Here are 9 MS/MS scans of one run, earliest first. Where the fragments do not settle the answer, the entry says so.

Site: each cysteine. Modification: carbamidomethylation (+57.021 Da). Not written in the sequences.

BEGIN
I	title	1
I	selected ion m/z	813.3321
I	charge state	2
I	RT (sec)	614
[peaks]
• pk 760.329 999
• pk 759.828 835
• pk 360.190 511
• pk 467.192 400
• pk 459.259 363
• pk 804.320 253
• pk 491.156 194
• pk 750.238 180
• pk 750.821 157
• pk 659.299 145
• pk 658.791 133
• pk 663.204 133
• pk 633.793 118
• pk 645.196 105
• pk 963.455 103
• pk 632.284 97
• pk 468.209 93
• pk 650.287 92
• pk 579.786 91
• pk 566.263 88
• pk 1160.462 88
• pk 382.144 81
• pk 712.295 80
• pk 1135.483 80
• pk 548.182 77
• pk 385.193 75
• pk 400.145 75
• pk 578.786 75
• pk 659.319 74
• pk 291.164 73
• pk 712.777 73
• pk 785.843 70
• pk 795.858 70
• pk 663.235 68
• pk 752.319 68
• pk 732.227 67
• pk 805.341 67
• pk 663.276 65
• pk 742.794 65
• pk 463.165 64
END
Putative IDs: no peptide assigned

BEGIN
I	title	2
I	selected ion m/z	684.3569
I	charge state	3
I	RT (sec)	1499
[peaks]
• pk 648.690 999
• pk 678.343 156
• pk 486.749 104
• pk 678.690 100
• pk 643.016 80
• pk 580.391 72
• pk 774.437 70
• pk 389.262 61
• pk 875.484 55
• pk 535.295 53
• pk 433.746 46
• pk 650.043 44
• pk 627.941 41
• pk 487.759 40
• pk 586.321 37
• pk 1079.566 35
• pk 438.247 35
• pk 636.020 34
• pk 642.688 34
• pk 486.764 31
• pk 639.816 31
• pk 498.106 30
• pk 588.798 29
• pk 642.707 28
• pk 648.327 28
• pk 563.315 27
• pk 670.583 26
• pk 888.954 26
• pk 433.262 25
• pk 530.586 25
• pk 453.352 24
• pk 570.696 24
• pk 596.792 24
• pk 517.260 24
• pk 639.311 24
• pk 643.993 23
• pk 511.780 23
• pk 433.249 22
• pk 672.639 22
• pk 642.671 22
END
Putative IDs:
- RKP[+15.9949]VVCSEGFTGETVIQK	0.30
- another sequence or form	0.70
Ion assignments:
- y8²⁺, 438.247
- b8²⁺, 486.749
- y9²⁺, 511.780
- b10²⁺, 588.798
- b11²⁺, 639.311
- y12-NH3²⁺, 639.816
- y12²⁺, 648.327
- prec-H2O³⁺, 678.343
- prec-NH3³⁺, 678.690
- y7, 774.437
- y8, 875.484
- b16²⁺, 888.954
- y10, 1079.566

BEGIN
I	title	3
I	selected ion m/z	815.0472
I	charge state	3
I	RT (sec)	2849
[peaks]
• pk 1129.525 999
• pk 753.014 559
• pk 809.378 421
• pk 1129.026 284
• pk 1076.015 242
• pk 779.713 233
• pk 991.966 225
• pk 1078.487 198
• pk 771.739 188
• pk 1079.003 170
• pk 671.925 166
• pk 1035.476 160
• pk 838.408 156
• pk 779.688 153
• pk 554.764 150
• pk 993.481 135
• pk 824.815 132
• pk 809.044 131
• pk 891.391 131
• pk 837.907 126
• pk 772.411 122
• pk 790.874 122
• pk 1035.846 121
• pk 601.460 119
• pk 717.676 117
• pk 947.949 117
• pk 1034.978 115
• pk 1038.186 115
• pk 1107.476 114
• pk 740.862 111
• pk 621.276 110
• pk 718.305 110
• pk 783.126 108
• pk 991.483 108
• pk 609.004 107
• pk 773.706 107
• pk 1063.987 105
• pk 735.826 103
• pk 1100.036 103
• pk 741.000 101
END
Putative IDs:
- SVTSSSLCVGVDANRNW[+15.9949]DAGFGK	0.30
- another sequence or form	0.70
Ion assignments:
- y21³⁺, 753.014
- prec-H2O³⁺, 809.044
- prec-NH3³⁺, 809.378
- y16²⁺, 891.391
- y17²⁺, 947.949
- y19²⁺, 1034.978
- y19²⁺ iso1, 1035.476
- y20²⁺, 1078.487
- y21²⁺, 1129.026

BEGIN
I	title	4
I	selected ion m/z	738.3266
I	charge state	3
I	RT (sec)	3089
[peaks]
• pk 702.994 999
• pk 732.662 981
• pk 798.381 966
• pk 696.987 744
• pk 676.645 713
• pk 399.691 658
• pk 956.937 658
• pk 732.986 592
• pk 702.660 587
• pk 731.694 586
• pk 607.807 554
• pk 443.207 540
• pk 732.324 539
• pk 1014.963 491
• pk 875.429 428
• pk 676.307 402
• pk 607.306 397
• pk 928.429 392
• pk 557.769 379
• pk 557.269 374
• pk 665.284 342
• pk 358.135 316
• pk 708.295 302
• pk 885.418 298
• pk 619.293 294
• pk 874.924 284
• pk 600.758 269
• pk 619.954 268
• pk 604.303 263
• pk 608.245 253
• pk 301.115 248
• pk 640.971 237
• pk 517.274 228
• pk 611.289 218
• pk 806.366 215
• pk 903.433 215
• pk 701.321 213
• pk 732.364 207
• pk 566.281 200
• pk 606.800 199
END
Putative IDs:
- DANGPFSACH[+15.9949]AALSPSEYFR	0.35
- another sequence or form	0.65
Ion assignments:
- b3, 301.115
- b4, 358.135
- y6²⁺, 399.691
- y7²⁺, 443.207
- b12²⁺, 608.245
- y18³⁺, 676.307
- y18³⁺ iso1, 676.645
- y5, 701.321
- b14²⁺, 708.295
- prec-H2O³⁺, 732.324
- prec-NH3³⁺, 732.662
- y6, 798.381
- y14²⁺, 806.366
- y7, 885.418
- y16²⁺, 928.429
- y17²⁺, 956.937

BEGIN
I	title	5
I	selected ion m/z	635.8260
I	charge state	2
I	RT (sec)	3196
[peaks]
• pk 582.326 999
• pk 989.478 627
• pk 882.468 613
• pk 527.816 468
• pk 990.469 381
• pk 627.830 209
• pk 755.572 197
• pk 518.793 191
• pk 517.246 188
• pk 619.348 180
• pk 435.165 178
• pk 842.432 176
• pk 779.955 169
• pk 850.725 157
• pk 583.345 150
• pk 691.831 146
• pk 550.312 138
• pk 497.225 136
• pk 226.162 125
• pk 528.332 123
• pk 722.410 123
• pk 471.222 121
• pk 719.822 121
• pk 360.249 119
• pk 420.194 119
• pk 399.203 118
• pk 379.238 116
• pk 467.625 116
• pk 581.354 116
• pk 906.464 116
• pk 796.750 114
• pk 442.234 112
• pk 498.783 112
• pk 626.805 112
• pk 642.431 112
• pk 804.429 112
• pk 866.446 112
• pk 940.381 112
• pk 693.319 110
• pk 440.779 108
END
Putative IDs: not identified

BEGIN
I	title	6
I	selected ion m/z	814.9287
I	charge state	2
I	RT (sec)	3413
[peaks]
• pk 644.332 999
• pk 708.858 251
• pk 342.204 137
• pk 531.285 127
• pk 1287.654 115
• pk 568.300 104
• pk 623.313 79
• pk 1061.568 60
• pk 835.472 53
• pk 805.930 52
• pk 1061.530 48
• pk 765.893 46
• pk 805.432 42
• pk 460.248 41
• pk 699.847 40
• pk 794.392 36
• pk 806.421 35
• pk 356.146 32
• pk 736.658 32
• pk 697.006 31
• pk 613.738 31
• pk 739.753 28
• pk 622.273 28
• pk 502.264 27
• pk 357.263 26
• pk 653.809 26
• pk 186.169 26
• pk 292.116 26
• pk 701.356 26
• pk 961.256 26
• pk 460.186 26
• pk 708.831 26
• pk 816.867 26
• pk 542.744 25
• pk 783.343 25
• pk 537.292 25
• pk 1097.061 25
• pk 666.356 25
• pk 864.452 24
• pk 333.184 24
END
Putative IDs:
- VLEPEPELVYGDLR	0.90
Ion assignments:
- b3, 342.204
- internal EPE, 356.146
- y4, 460.248
- y9²⁺, 531.285
- b5, 568.300
- y5, 623.313
- y11²⁺, 644.332
- y12-H2O²⁺, 699.847
- y12²⁺, 708.858
- b7, 794.392
- prec-H2O²⁺, 805.930
- prec-NH3²⁺, 806.421
- y7, 835.472
- y9, 1061.568
- y11, 1287.654

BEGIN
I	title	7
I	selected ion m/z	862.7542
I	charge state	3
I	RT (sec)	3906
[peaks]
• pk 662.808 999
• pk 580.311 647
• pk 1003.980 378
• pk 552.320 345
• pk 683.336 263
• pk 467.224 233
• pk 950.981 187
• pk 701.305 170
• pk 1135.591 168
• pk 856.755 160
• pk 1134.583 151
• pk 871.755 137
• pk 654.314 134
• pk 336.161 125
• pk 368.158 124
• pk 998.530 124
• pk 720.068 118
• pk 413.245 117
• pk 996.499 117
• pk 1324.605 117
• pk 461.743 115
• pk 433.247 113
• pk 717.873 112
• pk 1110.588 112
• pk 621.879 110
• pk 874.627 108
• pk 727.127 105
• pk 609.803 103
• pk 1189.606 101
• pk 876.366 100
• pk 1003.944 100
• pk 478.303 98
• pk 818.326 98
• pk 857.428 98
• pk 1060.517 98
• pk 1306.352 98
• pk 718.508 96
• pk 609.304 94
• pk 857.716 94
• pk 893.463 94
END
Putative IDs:
- YGFVLPESQIQP[+15.9949]TCEETM[+15.9949]LAIK	0.30
- another sequence or form	0.70
Ion assignments:
- b3, 368.158
- b4, 467.224
- a5, 552.320
- b5, 580.311
- y11²⁺, 662.808
- internal PESQIQ, 683.336
- prec-H2O³⁺, 856.755
- y17²⁺, 1003.980
- y18²⁺, 1060.517
- b10, 1134.583
- b10 iso1, 1135.591
- y11, 1324.605

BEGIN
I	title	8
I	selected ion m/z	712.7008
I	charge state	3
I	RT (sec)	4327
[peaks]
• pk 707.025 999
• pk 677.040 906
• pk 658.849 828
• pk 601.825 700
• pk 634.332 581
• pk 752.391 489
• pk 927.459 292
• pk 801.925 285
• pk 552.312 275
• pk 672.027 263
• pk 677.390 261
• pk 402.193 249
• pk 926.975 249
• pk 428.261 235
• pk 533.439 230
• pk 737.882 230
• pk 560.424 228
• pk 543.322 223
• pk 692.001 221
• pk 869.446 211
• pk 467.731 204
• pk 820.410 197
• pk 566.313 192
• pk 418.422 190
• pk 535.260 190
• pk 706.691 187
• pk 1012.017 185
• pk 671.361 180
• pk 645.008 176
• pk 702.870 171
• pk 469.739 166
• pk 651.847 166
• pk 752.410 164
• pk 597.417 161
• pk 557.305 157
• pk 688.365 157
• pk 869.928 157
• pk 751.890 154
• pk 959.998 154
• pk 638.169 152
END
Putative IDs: no peptide assigned

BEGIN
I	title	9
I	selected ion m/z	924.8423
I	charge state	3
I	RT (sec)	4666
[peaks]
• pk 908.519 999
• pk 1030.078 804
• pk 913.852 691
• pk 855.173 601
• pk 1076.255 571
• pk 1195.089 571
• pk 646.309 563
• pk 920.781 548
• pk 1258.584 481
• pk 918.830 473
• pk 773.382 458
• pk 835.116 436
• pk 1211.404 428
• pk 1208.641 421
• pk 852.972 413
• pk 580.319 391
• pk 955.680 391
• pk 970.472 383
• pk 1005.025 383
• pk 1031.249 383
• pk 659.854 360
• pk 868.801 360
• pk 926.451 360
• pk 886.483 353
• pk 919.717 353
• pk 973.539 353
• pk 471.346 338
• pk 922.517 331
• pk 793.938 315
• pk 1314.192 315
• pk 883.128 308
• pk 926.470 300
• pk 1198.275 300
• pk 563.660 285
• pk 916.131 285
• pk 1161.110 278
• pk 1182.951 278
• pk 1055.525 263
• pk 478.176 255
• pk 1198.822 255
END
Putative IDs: none found

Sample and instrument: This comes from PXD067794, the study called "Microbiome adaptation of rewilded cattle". organism=Bos taurus. The study examines the gut microbiome of a herd of rewilded cattle foraging on forest plants, grasses and seaweeds, using metagenomics, metaproteomics and plant DNA sequencing. Faecal samples from one collection period were analysed by metaproteomics to see which forages are digested and how microbial functions look. Conditions of this sample: material: feces; setting: rewilded free-ranging herd, forest and coastal foraging; extract: microbial cell protein, in-gel tryptic digest. The protein sample was treated with trypsin for digestion. MS instrument: timsTOF Pro.